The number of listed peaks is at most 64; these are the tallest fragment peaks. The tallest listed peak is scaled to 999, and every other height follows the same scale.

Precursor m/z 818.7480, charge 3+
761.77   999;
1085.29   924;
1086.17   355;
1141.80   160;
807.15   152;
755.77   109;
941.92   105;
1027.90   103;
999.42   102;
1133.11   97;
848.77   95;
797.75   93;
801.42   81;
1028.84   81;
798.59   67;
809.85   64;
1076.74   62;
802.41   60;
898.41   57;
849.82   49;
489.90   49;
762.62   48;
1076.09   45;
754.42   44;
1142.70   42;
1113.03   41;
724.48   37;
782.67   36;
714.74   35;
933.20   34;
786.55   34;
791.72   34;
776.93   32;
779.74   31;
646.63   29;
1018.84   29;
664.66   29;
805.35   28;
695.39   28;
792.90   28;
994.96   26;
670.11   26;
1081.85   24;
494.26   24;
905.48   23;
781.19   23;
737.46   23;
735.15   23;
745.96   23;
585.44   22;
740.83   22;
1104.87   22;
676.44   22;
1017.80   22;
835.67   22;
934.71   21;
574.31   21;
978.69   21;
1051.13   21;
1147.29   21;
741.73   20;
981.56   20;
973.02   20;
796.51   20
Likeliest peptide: not identified

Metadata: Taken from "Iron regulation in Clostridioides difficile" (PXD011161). Derived from Clostridioides difficile 050-P50-2011. The study examines how Clostridioides difficile adapts to iron limitation and what role the ferric uptake regulator Fur plays, using transcriptomics, proteomics and metabolomics. Wild type and a fur mutant were grown in minimal medium with low (0.2 µM) or high (15 µM) iron and harvested in exponential phase. Sample details: material: cells (cytoplasmic proteome); genotype: wild type; treatment: high iron; dose: 15 µM iron; time: exponential growth phase; medium: Clostridium difficile minimal medium (CDMM). Proteolytic enzyme: trypsin. Fragment spectra were generated by CID and measured on LTQ Orbitrap Elite. Fragment masses are of low resolution, good to about 0.5 m/z.